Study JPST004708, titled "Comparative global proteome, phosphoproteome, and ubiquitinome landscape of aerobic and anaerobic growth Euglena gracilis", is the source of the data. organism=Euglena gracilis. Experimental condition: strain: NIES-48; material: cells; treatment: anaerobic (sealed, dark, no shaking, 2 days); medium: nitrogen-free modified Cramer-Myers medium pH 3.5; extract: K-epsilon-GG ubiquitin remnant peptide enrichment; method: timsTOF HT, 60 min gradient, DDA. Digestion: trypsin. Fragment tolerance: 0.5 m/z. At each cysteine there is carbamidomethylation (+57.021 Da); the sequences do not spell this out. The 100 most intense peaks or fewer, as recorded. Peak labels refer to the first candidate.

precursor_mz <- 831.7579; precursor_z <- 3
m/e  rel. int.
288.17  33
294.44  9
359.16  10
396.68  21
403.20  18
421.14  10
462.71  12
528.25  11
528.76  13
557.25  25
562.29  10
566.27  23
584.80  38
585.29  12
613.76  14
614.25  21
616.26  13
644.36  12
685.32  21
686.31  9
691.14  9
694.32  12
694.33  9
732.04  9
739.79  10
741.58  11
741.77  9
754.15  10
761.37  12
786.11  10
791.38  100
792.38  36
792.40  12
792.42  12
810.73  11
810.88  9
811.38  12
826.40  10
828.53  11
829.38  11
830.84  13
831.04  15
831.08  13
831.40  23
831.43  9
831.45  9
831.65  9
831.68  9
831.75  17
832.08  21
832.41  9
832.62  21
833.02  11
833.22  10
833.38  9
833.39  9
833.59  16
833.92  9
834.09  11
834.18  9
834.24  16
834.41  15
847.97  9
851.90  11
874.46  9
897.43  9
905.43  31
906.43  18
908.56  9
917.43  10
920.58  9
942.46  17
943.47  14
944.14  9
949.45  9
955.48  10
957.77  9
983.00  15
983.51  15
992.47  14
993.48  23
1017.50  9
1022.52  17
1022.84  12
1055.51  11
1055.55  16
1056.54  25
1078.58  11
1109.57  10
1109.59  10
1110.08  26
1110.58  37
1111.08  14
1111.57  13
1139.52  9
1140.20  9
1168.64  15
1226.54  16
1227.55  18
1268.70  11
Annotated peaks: 288.17 is y2, 403.20 is y3, 528.25 is b11++, 557.25 is b6, 566.27 is y4, 584.80 is b12++, 685.32 is b7, 686.31 is b7 isotope, 694.32 is y5, 791.38 is y6, 792.38 is y6 isotope, 811.38 is b9-H2O, 829.38 is b9, 851.90 is b17++, 905.43 is y7, 906.43 is y7 isotope, 942.46 is b10, 992.47 is y8, 1055.55 is b11, 1109.59 is y20++, 1139.52 is y9, 1168.64 is b12, 1226.54 is y10
Proposed sequence: AGM[Oxidation]PALQGSILLVSM[Oxidation]SNPQYDIR
P(correct): 0.99
Elemental formula: C107H177N29O35S2; Error: +4.6 ppm; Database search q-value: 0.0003; Source protein: Polypyrimidine tract-binding protein 1/2 (PTBP-E, A0AA51YE80); Location: 88-110; Neutral mass: 2492.252 Da; Residues whose order the peaks leave open: A1-M3, P4-L6, G8-S9, I22-R23